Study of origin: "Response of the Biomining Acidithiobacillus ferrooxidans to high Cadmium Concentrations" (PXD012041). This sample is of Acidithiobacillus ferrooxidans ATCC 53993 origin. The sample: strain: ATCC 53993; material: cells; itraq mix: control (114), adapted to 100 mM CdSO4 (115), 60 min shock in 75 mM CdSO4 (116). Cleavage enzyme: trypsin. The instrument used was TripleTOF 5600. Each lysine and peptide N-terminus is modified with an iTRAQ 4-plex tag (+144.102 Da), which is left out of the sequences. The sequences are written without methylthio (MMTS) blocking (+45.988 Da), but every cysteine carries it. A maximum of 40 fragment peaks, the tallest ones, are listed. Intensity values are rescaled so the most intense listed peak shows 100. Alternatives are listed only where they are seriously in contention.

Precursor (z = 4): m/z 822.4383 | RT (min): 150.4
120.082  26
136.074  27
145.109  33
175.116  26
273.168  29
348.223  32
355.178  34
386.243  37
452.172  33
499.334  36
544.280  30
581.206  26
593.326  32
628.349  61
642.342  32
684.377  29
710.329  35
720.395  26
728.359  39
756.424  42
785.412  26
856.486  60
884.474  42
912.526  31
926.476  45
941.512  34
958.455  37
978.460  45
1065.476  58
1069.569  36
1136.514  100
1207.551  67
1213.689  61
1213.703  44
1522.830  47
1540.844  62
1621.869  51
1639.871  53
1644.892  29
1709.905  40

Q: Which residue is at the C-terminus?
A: Arginine, i.e. R.

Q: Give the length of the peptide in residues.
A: The peptide is 28 residues long.

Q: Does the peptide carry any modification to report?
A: No, none.

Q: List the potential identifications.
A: QLLEQQGKPETVALQQAASGVLQECAGR
Estimated probability: 99%

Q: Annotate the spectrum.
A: [(145.11, "intact tag"), (175.12, "y1"), (273.17, "b1"), (386.24, "b2"), (452.17, "y4"), (499.33, "b3"), (581.21, "y5"), (720.40, "b10^2"), (756.42, "b5"), (884.47, "b6"), (912.53, "b14^2"), (941.51, "b7"), (978.46, "y9"), (1065.48, "y10"), (1136.51, "y11"), (1207.55, "y12"), (1213.70, "b8"), (1522.83, "b11-H2O"), (1540.84, "b11")]